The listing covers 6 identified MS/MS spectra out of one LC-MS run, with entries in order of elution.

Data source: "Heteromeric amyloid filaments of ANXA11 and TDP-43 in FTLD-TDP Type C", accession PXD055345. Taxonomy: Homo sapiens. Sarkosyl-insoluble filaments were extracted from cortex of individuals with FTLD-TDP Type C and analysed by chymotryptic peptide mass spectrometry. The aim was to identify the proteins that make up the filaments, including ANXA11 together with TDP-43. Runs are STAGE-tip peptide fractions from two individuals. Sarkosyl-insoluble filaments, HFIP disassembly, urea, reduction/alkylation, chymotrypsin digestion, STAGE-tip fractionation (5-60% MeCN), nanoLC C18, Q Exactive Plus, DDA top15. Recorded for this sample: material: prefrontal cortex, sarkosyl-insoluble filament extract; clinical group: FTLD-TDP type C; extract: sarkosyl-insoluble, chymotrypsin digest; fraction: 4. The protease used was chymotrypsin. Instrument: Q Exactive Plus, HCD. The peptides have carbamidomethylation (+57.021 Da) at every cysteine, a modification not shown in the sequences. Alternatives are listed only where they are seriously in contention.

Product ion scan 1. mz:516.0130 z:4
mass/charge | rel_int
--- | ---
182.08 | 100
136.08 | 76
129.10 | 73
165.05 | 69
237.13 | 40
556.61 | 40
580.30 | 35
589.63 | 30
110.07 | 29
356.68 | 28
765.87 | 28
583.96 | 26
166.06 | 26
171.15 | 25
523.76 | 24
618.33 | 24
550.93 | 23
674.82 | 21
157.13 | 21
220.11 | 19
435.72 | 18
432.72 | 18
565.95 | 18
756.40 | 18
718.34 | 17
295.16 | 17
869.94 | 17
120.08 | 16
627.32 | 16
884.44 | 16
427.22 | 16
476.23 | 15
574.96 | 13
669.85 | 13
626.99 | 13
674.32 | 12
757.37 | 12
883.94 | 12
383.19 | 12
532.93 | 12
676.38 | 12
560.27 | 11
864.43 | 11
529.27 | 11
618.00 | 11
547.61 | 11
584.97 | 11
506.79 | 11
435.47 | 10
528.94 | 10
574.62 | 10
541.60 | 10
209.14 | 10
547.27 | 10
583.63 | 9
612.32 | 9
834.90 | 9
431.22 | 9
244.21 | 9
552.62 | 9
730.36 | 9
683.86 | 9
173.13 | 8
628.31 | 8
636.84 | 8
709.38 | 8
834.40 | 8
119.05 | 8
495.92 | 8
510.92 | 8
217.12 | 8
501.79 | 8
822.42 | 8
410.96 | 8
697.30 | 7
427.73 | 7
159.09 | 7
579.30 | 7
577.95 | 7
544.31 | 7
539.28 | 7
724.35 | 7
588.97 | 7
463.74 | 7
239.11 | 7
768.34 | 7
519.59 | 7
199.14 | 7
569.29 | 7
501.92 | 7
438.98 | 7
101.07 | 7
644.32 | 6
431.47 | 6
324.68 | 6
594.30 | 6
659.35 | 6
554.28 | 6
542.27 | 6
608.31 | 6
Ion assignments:
182.08  y1 +Y
295.16  y2 +L
884.44  y15++
237.13  b2 +VH
579.30  b5 +GRE
864.43  b8 +GLD
432.72  b8++
476.23  b9++ +S
565.95  b15+++
883.94  b16++ +A
589.63  b16+++
627.32  b17+++ +L
547.27  y9-NH3++
217.12  b4-NH3++
209.14  a2
101.07  imm Q
110.07  imm H
136.08  imm Y
Candidates:
#1 VHGREGLDSAKRCTQALY (confidence 0.90)
Error: +0.4 ppm | Organism: Homo sapiens

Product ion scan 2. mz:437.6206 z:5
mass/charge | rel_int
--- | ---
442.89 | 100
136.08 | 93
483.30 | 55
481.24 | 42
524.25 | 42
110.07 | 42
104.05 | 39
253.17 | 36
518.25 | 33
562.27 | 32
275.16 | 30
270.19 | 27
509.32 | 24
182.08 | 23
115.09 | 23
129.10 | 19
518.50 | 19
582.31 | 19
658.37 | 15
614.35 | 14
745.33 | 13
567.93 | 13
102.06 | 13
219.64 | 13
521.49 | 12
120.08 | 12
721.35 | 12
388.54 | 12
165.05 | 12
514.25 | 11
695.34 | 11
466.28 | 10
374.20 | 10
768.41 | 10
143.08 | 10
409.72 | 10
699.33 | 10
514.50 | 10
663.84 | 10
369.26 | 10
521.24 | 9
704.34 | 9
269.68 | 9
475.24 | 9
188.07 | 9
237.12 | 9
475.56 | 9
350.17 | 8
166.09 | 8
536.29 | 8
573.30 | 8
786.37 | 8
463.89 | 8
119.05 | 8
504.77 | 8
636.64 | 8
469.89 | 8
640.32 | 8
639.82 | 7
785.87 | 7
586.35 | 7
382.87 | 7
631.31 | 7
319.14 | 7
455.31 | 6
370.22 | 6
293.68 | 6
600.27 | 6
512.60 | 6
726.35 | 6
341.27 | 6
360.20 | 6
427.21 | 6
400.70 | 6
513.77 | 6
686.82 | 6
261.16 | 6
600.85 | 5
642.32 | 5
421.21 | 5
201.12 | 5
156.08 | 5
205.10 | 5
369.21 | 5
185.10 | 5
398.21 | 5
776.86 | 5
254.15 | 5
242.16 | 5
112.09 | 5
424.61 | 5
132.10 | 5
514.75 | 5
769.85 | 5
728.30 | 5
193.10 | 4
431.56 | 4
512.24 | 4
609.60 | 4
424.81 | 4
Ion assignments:
182.08  y1 +Y
319.14  y2 +H
475.24  y3 +R
562.27  y4 +S
699.33  y5 +H
350.17  y5++
400.70  y6++ +T
663.84  y10++
442.89  y10+++
721.35  y11++ +D
481.24  y11+++
785.87  y12++ +E
524.25  y12+++
567.93  y13+++ +M
270.19  b2 +IR
369.26  b3 +V
483.30  b4 +N
242.16  b4++
614.35  b5 +M
776.86  y12-H2O++
253.17  b2-NH3
466.28  b4-NH3
341.27  a3
455.31  a4
586.35  a5
370.22  int. RVN
102.06  imm E
104.05  imm M
110.07  imm H
112.09  imm R-NH3
136.08  imm Y
786.37  y12++ 13C
Candidates:
#1 IRVNMEDLREQTHSRHY (confidence 0.99)
Error: +0.5 ppm | Organism: Homo sapiens

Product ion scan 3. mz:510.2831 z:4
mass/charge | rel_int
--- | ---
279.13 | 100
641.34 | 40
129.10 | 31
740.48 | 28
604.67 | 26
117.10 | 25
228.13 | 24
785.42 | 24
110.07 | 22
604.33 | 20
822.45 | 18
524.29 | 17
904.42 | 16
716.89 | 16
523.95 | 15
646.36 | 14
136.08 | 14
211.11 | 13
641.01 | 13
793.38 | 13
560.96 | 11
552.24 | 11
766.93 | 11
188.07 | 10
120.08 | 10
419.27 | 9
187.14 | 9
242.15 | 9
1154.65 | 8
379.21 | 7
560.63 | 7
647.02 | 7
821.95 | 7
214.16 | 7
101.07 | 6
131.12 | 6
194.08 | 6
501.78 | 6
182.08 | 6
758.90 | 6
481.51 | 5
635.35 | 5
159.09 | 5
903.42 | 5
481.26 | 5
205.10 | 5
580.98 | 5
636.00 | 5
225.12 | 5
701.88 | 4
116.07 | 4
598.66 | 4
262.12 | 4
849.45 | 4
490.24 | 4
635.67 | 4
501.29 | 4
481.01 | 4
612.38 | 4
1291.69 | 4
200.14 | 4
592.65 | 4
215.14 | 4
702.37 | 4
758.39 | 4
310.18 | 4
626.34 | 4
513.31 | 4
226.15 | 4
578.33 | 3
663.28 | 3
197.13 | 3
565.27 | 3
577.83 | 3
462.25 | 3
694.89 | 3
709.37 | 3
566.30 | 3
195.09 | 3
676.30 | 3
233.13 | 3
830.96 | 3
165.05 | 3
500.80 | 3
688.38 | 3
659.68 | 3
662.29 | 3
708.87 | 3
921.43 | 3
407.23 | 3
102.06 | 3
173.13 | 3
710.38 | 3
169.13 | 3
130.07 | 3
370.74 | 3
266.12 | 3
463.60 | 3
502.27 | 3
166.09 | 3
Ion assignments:
182.08  y1 +Y
279.13  y2 +P
407.23  y3 +K
635.35  y5 +EV
688.38  y11++
716.89  y12++ +G
785.42  y13++ +H
523.95  y13+++
849.45  y14++ +Q
604.33  y15+++ +L
647.02  y16+++ +Q
228.13  b2 +VQ
500.80  y8-H2O++
501.29  y8-NH3++
211.11  b2-NH3
566.30  b10-NH3++
200.14  a2
379.21  int. LQH
513.31  int. IDKR
101.07  imm Q
102.06  imm E
110.07  imm H
136.08  imm Y
524.29  y13+++ 13C
604.67  y15+++ 13C
Candidates:
#1 VQLQHGEIDKRVEVKPY (confidence 0.99)
Error: +1.3 ppm | Organism: Homo sapiens

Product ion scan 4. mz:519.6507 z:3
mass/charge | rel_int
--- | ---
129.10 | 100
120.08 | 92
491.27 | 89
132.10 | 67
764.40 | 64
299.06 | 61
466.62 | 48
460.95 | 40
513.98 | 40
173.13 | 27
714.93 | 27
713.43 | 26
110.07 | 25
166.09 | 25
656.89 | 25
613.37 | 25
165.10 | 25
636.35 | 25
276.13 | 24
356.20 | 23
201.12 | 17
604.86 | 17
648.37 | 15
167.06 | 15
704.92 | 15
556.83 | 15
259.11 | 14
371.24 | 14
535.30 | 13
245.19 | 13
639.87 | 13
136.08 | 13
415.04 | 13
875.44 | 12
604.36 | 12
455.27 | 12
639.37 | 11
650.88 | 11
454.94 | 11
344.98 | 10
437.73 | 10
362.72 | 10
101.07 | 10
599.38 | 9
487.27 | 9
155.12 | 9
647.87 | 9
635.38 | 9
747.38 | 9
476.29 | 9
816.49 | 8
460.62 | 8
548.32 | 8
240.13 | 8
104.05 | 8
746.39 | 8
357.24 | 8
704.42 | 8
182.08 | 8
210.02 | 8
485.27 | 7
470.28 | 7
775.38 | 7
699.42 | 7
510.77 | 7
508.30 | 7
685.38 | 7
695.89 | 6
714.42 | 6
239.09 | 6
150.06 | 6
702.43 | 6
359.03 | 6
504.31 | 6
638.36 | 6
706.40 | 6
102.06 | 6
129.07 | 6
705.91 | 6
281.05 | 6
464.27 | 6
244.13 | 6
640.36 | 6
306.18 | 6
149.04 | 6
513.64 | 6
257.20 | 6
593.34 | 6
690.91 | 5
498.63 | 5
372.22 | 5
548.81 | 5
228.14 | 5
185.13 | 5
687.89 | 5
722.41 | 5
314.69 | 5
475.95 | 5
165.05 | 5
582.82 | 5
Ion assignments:
132.10  y1 +L
245.19  y2 +L
816.49  y7
650.88  y11++
714.93  y12++ +K
257.20  b2 +KK
129.10  b2++
372.22  b3 +D
314.69  b5++ +KQ
371.24  b6++ +L
556.83  b9++ +NEK
613.37  b10++ +I
656.89  b11++ +S
713.43  b12++ +L
306.18  b5-NH3++
362.72  b6-NH3++
604.36  b10-H2O++
604.86  b10-NH3++
647.87  b11-H2O++
648.37  b11-NH3++
704.42  b12-H2O++
704.92  b12-NH3++
513.64  precursor-H2O+++
513.98  precursor-NH3+++
485.27  int. DKQL
101.07  imm Q
102.06  imm E
Candidates:
#1 KKDKQLNEKISLL (confidence 0.99)
Error: +0.3 ppm | Organism: Homo sapiens

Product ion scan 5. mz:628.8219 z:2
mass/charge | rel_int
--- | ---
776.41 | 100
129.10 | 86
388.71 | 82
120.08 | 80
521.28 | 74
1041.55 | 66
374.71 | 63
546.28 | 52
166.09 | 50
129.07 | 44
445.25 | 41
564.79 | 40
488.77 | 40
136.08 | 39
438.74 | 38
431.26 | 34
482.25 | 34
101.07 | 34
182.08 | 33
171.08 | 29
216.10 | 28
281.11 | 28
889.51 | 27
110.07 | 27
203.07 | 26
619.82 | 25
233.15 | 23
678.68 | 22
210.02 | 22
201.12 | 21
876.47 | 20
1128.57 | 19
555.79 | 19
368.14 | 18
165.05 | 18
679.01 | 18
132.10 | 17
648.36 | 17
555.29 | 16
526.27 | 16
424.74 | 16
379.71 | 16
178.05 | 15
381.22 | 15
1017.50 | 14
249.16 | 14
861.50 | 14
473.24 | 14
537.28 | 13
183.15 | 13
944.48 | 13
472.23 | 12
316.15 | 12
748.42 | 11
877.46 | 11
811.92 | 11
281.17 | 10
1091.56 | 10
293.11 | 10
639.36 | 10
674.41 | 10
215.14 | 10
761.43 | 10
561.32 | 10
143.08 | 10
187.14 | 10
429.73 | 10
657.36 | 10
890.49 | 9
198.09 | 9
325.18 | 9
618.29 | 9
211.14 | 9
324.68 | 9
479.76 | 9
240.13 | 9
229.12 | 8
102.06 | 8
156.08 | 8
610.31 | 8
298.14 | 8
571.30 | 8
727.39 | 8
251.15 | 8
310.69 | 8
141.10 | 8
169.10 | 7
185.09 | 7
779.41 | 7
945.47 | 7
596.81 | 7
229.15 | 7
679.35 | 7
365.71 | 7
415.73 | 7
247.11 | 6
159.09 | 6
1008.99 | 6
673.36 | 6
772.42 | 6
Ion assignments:
166.09  y1 +F
281.11  y2 +D
368.14  y3 +S
618.29  y5 +HI
944.48  y8 +GRL
1041.55  y9 +P
521.28  y9++
1128.57  y10 +S
564.79  y10++
129.07  b2 +GA
216.10  b3 +S
526.27  b6 +PGR
639.36  b7 +L
776.41  b8 +H
388.71  b8++
445.25  b9++ +I
488.77  b10++ +S
1091.56  b11 +D
546.28  b11++
555.79  y10-H2O++
198.09  b3-H2O
379.71  b8-H2O++
479.76  b10-H2O++
537.28  b11-H2O++
101.07  a2
748.42  a8
619.82  precursor-H2O++
185.09  int. SP
201.12  int. IS
203.07  int. SD
251.15  int. LH
298.14  int. ISD-H2O
316.15  int. ISD
561.32  int. PGRLH
674.41  int. PGRLHI
110.07  imm H
120.08  imm F
Candidates:
#1 GASPGRLHISDF (confidence 0.99)
Error: -1.3 ppm | Organism: Homo sapiens

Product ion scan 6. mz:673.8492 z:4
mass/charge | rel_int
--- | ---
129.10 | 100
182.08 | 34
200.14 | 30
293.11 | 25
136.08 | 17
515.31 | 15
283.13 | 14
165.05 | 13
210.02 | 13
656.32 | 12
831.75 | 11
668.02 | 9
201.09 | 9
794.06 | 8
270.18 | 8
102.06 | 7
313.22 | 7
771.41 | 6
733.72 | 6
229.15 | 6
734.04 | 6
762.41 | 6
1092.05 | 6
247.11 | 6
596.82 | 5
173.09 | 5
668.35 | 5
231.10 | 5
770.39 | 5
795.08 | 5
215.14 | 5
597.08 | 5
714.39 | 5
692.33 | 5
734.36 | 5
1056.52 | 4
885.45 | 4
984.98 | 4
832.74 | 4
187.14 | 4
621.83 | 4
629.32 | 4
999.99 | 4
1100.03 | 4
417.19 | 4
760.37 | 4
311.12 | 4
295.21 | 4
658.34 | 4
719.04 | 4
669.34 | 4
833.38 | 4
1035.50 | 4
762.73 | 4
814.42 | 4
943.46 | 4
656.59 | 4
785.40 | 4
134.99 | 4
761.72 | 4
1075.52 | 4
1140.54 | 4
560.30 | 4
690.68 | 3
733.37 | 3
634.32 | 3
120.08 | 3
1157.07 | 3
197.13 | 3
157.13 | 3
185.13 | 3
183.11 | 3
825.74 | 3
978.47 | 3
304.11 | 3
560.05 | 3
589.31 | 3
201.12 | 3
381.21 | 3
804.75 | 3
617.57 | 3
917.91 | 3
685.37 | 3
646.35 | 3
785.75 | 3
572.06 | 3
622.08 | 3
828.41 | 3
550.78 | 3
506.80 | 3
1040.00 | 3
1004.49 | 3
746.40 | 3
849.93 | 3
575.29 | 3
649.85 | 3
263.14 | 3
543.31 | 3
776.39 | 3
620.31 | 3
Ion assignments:
182.08  y1 +Y
311.12  y2 +E
1004.49  y17++
1040.00  y18++ +A
1075.52  y19++ +A
760.37  y20+++ +E
794.06  y21+++ +T
831.75  y22+++ +L
200.14  b2 +AK
313.22  b3 +L
543.31  b5 +TE
685.37  b7 +AA
814.42  b8 +E
1056.52  b10 +QN
733.37  b20+++
293.11  y2-H2O
183.11  b2-NH3
295.21  b3-H2O
668.35  b7-NH3
515.31  a5
669.34  precursor-H2O++++
102.06  imm E
136.08  imm Y
Candidates:
#1 AKLTEAAEQNKEAIRSAKEEIAEY (confidence 0.90)
Error: -1.4 ppm | Organism: Homo sapiens